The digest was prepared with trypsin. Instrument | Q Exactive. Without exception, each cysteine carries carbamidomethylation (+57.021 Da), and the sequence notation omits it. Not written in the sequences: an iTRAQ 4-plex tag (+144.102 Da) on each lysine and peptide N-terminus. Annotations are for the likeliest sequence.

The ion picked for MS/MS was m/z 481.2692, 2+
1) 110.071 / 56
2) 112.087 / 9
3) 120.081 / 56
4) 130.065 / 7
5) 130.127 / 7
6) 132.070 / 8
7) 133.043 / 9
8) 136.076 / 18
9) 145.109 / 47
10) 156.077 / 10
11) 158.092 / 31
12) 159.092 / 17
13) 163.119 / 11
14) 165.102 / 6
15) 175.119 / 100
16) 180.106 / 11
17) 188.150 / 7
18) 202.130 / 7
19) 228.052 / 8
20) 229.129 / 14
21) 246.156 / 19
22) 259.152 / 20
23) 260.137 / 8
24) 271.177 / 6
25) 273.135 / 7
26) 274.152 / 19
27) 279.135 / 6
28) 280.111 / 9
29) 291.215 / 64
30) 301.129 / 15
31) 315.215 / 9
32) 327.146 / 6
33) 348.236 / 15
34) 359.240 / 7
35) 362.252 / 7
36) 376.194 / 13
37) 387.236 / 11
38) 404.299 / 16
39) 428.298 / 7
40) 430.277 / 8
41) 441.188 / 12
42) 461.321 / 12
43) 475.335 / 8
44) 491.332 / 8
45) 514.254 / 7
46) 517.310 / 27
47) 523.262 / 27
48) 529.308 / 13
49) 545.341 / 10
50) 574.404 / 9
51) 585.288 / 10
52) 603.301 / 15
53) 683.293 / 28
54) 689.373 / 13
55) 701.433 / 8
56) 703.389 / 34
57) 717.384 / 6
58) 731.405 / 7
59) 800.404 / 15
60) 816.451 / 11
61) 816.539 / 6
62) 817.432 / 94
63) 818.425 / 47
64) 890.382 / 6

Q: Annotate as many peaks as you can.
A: 175.119 y1, 246.156 y2, 359.240 y3, 430.277 y4, 517.310 y5, 703.389 y6, 259.152 b1, 603.301 b4, 158.092 y1-NH3, 229.129 y2-NH3, 514.254 b3-H2O, 585.288 b4-H2O, 112.087 imm R-NH3, 159.092 imm W, 145.109 tag ion

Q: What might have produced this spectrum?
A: NWSAIAR
ID confidence: 0.99
Could also be: none